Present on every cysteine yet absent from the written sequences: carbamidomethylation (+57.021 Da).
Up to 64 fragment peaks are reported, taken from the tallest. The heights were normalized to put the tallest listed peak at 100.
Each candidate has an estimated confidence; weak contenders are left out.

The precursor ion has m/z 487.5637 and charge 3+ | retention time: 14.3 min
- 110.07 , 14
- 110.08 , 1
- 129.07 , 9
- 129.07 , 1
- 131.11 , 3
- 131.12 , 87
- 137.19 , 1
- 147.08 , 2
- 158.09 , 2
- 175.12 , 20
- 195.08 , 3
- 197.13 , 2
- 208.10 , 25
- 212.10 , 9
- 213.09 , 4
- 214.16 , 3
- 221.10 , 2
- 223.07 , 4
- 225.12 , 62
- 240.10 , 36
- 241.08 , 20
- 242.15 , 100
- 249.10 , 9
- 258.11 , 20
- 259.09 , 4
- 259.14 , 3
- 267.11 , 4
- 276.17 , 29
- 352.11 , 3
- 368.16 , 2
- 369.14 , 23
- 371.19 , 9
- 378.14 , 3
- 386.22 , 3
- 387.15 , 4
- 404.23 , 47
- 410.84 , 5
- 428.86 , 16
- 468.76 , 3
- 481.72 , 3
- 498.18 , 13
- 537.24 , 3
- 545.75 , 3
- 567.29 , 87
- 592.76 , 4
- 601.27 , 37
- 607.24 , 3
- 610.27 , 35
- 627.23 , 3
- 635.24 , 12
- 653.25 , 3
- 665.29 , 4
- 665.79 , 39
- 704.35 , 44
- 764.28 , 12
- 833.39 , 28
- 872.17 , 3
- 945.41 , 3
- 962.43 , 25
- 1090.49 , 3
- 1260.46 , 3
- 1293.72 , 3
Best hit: LQEQEEHYQTR
Match confidence: 99%
Other possibilities: none
Modifications: none
Calculated monoisotopic mass: 1459.6692 Da
Share of listed intensity explained: 75%
Bond coverage: 9 of 10
Species: Homo sapiens
Annotated peaks: imm. H = 110.07, y_1-NH3 = 158.09, y_1 = 175.12, a_2 = 214.16, b_2-NH3 = 225.12, int QE-H2O = 240.10, int EE-H2O = 241.08, b_2 = 242.15, int EH-H2O = 249.10, int QE = 258.11, int EE = 259.09, y_2-NH3 = 259.14, int EH = 267.11, y_2 = 276.17, int EQE-H2O = 369.14, b_3 = 371.19, y_3-H2O = 386.22, int EQE = 387.15, y_3 = 404.23, y_7 2+ = 481.72, y_8-NH3 2+ = 537.24, y_8 2+ = 545.75, y_4 = 567.29, y_9-H2O 2+ = 601.27, y_9 2+ = 610.27, y_10-H2O 2+ = 665.29, y_10-NH3 2+ = 665.79, y_5 = 704.35, y_6 = 833.39, y_7-NH3 = 945.41, y_7 = 962.43, y_8 = 1090.49

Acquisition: The biological source of the sample is Homo sapiens. Fragmentation | HCD.